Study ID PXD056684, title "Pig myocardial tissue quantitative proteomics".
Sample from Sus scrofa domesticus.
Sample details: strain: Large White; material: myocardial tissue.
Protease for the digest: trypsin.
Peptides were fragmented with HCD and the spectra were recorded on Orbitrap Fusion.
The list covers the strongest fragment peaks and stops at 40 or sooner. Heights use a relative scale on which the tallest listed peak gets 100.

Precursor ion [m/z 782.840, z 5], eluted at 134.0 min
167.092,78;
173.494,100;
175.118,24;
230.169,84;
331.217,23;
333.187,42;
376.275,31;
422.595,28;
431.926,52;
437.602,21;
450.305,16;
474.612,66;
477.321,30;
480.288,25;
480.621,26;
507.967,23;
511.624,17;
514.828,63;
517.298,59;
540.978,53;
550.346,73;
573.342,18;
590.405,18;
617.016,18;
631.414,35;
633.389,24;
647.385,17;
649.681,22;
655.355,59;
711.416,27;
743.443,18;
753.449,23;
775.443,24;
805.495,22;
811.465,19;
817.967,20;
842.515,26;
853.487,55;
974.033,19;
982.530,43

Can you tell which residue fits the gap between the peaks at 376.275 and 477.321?
It works out to 101.046, which fits threonine (T) (residue mass 101.048).

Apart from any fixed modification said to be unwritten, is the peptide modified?
Yes, a TMT 6/10/11-plex tag on the N-terminus, a TMT 6/10/11-plex tag on K1, carbamidomethylation on H7, a TMT 6/10/11-plex tag on K20 and a TMT 6/10/11-plex tag on K26.

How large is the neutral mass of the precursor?
Using (m/z − 1.00728) × 5, the mass is 3909.164 Da.

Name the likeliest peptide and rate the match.
(tmt)-K(tmt)ALQEAH(cam)QQALDDLQAEEDK(tmt)VNTLTK(tmt)
Conf.: 0.90

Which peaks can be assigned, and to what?
tag ion	230.169
y1	376.275
b7^3	431.926
b4^2	450.305
b8^3	474.612
y2	477.321
b5^2	514.828
b9^3	517.298
b10^3	540.978
b6^2	550.346
y3	590.405
b12^3	617.016
y7^2	631.414
b7^2	647.385
b13^3	655.355
b8^2	711.416
y9^2	753.449
b9^2	775.443
y5	805.495
y10^2	817.967
y11^2	853.487
b13^2	982.530